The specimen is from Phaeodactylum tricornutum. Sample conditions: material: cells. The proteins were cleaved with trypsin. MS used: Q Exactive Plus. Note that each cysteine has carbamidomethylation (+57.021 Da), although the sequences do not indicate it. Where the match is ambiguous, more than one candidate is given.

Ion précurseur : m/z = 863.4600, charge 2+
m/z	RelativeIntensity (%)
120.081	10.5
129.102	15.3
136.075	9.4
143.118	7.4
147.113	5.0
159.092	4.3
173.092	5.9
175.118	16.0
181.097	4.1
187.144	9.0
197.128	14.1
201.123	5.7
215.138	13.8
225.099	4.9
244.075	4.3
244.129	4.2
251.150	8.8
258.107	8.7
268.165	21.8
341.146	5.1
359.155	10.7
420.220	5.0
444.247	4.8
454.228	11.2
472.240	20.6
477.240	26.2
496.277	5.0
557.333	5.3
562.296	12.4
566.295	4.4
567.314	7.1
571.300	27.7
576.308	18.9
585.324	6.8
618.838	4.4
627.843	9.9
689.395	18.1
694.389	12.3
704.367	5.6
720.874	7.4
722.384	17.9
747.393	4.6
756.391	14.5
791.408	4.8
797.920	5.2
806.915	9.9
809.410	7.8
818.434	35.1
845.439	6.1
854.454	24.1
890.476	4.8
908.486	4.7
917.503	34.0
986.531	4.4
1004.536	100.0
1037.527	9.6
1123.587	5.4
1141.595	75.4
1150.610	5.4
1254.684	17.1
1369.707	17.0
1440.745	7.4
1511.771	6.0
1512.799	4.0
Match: LTAADLHSVEIVGGSTR
Assignment confidence: 0.99
Mods: none
Monoisotopic mass: 1724.9057 Da
Explained intensity: 88%
Bonds covered: 14 of 16
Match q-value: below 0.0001
Species: Phaeodactylum tricornutum
Neutral mass: 1724.905 Da
Order not shown by the fragments: G14-T16
Ions assigned: y(10) at 1004.536 | y(11) at 1141.595 | y(8) at 818.434 | y(9) at 917.503 | y(11)++ at 571.300 | y(5) at 477.240 | prec-H2O++ at 854.454 | b(3)-H2O at 268.165 | b(5) at 472.240 | y(6) at 576.308 | y(7) at 689.395 | b(7) at 722.384 | y(12) at 1254.684 | y(13) at 1369.707 | y(1) at 175.118 | y(15)++ at 756.391 | b(2)-H2O at 197.128 | b(2) at 215.138 | y(11)-H2O++ at 562.296 | a(7) at 694.389 | b(5)-H2O at 454.228 | int(TAAD) at 359.155 | y(12)++ at 627.843 | y(16)++ at 806.915 | b(10) at 1037.527 | a(2) at 187.144 | int(LH) at 251.150 | int(AAD) at 258.107 | b(8) at 809.410 | y(14) at 1440.745 | y(14)++ at 720.874 | b(6)-H2O at 567.314 | b(6) at 585.324 | y(15) at 1511.771 | int(TA) at 173.092 | b(7)-H2O at 704.367 | y(11)-H2O at 1123.587 | b(11) at 1150.610 | y(16)-H2O++ at 797.920 | y(4) at 420.220 | int(HS) at 225.099 | b(8)-H2O at 791.408 | b(9)-H2O at 890.476 | a(5) at 444.247 | b(9) at 908.486 | y(15)-H2O++ at 747.393 | y(12)-H2O++ at 618.838 | y(10)-H2O at 986.531 | int(TAA) at 244.129